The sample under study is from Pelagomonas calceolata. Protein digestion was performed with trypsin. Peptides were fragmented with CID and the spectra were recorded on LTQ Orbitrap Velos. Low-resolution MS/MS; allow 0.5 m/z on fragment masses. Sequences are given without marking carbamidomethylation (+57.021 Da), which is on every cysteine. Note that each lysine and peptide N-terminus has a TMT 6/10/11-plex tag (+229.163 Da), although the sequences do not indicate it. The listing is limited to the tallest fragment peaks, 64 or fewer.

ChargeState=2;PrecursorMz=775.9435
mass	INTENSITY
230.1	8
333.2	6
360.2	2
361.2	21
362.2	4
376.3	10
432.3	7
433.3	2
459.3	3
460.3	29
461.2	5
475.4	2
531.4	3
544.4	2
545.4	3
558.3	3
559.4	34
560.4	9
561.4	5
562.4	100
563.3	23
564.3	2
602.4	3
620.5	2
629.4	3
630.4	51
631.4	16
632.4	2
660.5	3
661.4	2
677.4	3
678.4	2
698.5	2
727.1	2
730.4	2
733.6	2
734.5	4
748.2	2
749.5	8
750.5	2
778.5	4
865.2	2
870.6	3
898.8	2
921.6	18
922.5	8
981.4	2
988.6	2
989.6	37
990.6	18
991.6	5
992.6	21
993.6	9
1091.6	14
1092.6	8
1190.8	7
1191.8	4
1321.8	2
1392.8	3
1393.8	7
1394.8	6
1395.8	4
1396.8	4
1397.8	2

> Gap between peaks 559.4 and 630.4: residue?
The separation is 71.0, consistent with alanine (A) at residue mass 71.0.

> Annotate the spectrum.
376.3,y1+ +K
562.4,y2+ +W
677.4,y3+ +D
921.6,y5+ +FP
992.6,y6+ +A
1091.6,y7+ +V
1190.8,y8+ +V
361.2,b1+ +M
460.3,b2+ +V
559.4,b3+ +V
630.4,b4+ +A
989.6,b7+ +FPD
544.4,y2-H2O+
545.4,y2-NH3+
660.5,y3-NH3+
333.2,a1+
432.3,a2+
531.4,a3+
602.4,a4+
749.5,a5+
362.2,b1+ isotope
461.2,b2+ isotope
560.4,b3+ isotope
563.3,y2+ isotope
631.4,b4+ isotope
922.5,y5+ isotope
990.6,b7+ isotope
993.6,y6+ isotope
1092.6,y7+ isotope
1191.8,y8+ isotope

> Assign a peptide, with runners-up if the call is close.
MVVAFPDWK
Assignment confidence: 98%

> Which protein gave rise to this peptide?
EF-hand domain-containing protein (PCAL00307_LOCUS4892, A0A7S3ZPK7), residues 68 to 76; number of other genes with the same peptide: 1.

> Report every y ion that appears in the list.
y1, y2, y3, y5, y6, y7 and y8.

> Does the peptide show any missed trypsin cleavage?
The peptide contains none.

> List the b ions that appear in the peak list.
b1, b2, b3, b4 and b7.